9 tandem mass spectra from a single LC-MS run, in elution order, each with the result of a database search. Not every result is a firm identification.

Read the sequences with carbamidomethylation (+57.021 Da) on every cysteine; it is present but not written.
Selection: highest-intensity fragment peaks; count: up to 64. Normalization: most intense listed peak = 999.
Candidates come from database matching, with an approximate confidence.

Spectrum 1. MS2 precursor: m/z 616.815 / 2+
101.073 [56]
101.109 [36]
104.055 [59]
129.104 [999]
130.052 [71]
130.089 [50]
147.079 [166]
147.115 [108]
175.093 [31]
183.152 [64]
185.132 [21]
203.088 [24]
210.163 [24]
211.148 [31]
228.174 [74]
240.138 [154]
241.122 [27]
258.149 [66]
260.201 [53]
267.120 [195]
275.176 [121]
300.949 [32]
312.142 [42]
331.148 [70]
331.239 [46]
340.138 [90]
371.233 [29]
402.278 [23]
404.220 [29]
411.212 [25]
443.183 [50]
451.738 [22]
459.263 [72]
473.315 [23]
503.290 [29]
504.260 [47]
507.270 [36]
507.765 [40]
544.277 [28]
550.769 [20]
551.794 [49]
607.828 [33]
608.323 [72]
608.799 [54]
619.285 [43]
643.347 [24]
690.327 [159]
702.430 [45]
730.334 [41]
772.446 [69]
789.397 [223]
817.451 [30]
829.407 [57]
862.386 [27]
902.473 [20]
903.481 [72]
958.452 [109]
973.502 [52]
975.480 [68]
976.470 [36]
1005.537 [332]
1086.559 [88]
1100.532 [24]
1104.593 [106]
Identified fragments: {"147.115": "y1+", "260.201": "y2+", "331.239": "y3+", "451.738": "y8++", "550.769": "y10-NH3++", "690.327": "y6+", "789.397": "y7+", "902.473": "y8+", "1100.532": "y10-NH3+"}
Proposed sequence: DTNIVDQ[Deamidated]DALK - 65%; KEDKDNENIK - 5%
More than one sequence is compatible with the scan.

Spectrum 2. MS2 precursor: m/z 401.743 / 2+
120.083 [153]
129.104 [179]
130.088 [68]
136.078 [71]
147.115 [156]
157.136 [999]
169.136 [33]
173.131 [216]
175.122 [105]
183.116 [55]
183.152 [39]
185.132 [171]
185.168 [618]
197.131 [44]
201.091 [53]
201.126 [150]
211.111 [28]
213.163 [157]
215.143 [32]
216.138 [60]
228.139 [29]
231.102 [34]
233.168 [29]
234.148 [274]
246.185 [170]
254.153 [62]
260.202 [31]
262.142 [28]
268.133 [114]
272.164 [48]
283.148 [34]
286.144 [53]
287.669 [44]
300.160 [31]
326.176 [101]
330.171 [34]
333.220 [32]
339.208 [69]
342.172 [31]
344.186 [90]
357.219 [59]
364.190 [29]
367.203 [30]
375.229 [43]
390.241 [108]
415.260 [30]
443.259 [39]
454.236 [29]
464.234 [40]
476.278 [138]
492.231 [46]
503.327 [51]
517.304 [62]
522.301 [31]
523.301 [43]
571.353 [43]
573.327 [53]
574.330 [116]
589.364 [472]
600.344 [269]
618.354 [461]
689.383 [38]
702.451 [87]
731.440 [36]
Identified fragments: {"129.104": "y1-H2O+", "130.088": "y1-NH3+", "147.115": "y1+", "157.136": "a2+", "185.132": "b2+", "246.185": "y2+", "300.160": "internal AQ[Deamidated]V", "339.208": "b4-H2O+", "357.219": "b4+", "375.229": "y3+", "517.304": "y5+", "600.344": "y6-H2O+", "618.354": "y6+", "731.440": "y7+"}
Proposed sequence: AITAAQ[Deamidated]VK - 99%
PTMs: deamidation on Q6 | Cleavages seen: 7 of 7

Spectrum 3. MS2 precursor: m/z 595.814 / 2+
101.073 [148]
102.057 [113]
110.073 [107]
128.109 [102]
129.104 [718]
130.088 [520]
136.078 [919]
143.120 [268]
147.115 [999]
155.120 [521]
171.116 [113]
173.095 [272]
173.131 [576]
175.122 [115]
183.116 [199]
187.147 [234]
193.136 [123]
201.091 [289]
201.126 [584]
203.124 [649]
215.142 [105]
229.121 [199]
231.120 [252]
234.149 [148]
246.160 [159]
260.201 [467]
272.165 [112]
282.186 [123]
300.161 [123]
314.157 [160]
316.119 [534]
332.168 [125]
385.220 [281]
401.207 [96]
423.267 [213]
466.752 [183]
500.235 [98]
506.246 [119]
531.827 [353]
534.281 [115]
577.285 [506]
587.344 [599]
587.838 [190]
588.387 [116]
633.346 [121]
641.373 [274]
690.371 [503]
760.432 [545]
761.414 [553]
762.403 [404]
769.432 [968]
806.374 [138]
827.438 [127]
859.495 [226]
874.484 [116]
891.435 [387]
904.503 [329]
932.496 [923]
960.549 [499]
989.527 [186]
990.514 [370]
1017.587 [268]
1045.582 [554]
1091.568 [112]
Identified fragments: {"102.057": "E immonium", "173.095": "a2+", "175.122": "y1+", "201.091": "b2+", "246.160": "y2+", "316.119": "b3+", "506.246": "y4+", "577.285": "y5+", "690.371": "y6+", "761.414": "y7+", "989.527": "y9+"}
Proposed sequence: AEDLAIAMEAR picked at isotope +1 - 90%
PTMs: none | Cleavages seen: 8 of 10 | Organism: Brochothrix thermosphacta

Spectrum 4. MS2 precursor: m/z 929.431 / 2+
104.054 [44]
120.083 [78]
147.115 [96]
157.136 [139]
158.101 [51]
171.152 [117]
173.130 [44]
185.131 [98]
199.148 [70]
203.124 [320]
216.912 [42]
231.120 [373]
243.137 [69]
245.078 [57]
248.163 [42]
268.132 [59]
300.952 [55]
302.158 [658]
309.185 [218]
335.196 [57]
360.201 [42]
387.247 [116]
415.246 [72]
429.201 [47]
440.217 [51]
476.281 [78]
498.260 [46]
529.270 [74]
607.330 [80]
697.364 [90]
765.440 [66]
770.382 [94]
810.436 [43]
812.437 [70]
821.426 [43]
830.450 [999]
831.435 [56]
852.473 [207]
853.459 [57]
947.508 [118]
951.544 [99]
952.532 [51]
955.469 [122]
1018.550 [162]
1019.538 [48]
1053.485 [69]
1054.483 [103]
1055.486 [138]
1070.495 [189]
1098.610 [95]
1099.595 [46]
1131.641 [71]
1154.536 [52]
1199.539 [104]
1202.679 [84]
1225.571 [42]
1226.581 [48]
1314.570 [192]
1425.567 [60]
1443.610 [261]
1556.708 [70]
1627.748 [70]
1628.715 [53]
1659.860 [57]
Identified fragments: {"104.054": "M immonium", "147.115": "y1+", "203.124": "a2+", "231.120": "b2+", "302.158": "b3+", "387.247": "a4+", "415.246": "b4+", "476.281": "y4+", "607.330": "y5+", "770.382": "y6+", "955.469": "y8+", "1053.485": "y9-NH3+", "1070.495": "y9+", "1199.539": "y10+", "1314.570": "y11+", "1443.610": "y12+", "1556.708": "y13+", "1627.748": "y14+"}
Proposed sequence: MVAIEDEN[Deamidated]GQYMDTIK - 99%
PTMs: deamidation on N8 | Cleavages seen: 11 of 15

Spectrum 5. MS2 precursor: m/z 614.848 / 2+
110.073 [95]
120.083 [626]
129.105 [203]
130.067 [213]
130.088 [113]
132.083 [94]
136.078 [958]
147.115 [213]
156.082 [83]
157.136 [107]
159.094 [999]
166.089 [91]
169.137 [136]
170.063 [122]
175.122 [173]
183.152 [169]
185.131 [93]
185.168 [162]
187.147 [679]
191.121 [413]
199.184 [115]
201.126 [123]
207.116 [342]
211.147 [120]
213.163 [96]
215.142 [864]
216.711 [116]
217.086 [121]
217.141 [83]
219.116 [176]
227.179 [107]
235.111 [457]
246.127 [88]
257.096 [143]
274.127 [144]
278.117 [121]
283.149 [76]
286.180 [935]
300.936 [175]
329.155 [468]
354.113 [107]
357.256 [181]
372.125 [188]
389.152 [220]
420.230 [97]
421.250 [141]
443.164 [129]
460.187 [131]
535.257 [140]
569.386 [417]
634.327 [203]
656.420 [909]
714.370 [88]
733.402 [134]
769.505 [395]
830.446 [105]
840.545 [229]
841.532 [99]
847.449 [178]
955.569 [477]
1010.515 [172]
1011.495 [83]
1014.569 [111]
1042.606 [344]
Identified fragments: {"159.094": "W immonium", "175.122": "y1+", "246.127": "a2+", "389.152": "b3+", "460.187": "b4+", "569.386": "y5+", "656.420": "y6+", "769.505": "y7+", "840.545": "y8+", "955.569": "y9+", "1042.606": "y10+"}
Proposed sequence: WSDAISPALLR - 99%
PTMs: none | Cleavages seen: 7 of 10 | Organism: Brochothrix thermosphacta

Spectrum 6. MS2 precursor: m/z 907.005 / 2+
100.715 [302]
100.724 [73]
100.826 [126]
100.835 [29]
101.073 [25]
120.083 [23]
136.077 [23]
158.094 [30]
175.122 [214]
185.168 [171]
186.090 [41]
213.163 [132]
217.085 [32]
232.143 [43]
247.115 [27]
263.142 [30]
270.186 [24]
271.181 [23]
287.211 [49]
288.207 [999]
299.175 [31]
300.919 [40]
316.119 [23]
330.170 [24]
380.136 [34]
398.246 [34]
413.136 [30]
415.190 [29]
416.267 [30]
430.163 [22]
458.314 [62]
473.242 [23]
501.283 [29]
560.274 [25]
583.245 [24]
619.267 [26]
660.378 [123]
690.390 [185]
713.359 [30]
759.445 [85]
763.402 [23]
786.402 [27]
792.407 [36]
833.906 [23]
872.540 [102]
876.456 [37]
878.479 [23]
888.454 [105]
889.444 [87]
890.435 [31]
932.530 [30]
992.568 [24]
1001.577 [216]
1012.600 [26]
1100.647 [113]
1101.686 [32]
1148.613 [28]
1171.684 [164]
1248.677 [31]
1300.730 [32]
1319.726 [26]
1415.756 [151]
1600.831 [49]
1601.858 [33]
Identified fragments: {"101.073": "Q immonium", "158.094": "y1-NH3+", "175.122": "y1+", "185.168": "a2+", "186.090": "internal GQ", "213.163": "b2+", "270.186": "b3+", "271.181": "y2-NH3+", "288.207": "y2+", "299.175": "internal IGQ", "316.119": "internal N[Deamidated]EA", "398.246": "b4+", "415.190": "internal N[Deamidated]EAV", "430.163": "internal GQN[Deamidated]E", "458.314": "y4+", "660.378": "y6+", "713.359": "b7+", "759.445": "y7+", "763.402": "y14-H2O++", "792.407": "y15-NH3++", "872.540": "y8+", "1001.577": "y9+", "1100.647": "y10+", "1171.684": "y11+", "1300.730": "y12+", "1415.756": "y13+", "1600.831": "y15+"}
Proposed sequence: VIGQN[Deamidated]EAVELVSDAVIR - 99%
PTMs: deamidation on N5 | Cleavages seen: 13 of 16 | Organism: Brochothrix thermosphacta

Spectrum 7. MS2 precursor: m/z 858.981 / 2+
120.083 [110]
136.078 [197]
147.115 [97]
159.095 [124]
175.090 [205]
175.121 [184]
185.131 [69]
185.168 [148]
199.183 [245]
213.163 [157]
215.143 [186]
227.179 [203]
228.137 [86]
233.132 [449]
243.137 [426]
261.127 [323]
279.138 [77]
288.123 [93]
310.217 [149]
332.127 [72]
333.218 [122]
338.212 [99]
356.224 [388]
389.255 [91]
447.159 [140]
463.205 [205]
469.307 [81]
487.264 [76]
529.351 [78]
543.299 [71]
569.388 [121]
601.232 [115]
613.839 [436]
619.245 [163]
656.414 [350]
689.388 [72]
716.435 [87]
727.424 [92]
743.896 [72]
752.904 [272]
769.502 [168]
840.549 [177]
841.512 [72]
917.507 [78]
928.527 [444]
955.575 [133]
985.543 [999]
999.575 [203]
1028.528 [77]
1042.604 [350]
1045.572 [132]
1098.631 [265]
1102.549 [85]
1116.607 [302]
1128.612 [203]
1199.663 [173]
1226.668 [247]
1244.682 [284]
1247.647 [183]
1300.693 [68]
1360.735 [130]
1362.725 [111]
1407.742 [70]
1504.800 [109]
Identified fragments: {"147.115": "y1+", "215.143": "a2+", "243.137": "b2+", "333.218": "y3+", "338.212": "b3-H2O+", "356.224": "b3+", "469.307": "b4+", "689.388": "y6+", "917.507": "y8+", "1045.572": "y9+", "1116.607": "y10+", "1247.647": "y11+", "1360.735": "y12+"}
Proposed sequence: ELILMAQDINEISVK picked at isotope +1 - 98%
PTMs: none | Cleavages seen: 9 of 14 | Organism: Brochothrix thermosphacta

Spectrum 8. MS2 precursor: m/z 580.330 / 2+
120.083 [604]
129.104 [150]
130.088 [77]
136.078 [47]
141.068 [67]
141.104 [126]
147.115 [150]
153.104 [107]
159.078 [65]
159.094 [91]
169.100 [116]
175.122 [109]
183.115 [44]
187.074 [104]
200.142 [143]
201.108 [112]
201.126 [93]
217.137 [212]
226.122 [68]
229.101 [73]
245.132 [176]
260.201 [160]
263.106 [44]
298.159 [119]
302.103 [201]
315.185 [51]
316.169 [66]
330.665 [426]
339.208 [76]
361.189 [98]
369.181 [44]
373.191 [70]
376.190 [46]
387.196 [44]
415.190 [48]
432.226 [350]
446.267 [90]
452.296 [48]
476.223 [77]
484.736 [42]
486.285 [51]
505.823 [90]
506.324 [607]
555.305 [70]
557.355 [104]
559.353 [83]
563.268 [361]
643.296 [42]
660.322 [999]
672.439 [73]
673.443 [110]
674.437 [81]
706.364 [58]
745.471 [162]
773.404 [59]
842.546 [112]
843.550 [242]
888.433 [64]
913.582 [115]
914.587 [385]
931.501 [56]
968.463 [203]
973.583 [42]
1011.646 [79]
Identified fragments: {"129.104": "y1-H2O+", "130.088": "y1-NH3+", "147.115": "y1+", "159.078": "a2+", "159.094": "W immonium", "187.074": "b2+", "260.201": "y2+", "302.103": "b3+", "387.196": "a4+", "415.190": "b4+", "557.355": "y4-H2O+", "674.437": "y5+", "745.471": "y6+", "973.583": "y8+"}
Proposed sequence: ADDIAVW[Oxidation]LLK - 40%

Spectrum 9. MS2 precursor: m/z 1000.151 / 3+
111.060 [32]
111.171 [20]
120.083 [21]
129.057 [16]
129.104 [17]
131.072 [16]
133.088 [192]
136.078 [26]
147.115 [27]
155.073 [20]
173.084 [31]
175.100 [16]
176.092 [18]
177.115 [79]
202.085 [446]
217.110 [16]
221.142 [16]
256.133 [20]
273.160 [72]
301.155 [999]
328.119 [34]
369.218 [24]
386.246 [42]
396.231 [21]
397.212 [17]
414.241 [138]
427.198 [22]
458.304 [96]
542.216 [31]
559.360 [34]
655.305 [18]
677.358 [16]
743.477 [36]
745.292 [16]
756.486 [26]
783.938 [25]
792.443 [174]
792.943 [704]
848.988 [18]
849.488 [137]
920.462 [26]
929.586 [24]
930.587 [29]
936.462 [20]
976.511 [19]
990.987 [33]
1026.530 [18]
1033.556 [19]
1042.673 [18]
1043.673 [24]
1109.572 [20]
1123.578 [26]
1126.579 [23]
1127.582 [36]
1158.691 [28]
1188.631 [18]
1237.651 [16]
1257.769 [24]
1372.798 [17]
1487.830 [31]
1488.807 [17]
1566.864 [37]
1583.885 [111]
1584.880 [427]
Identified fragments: none
Proposed sequence: no confident match

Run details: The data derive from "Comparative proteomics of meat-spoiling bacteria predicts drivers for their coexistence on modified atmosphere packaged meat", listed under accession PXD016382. Conditions of this sample: material: bacterial cells; medium: meat simulation medium; time: exponential growth phase. Proteins were subjected to digestion with trypsin. These are HCD spectra acquired on Q Exactive HF-X.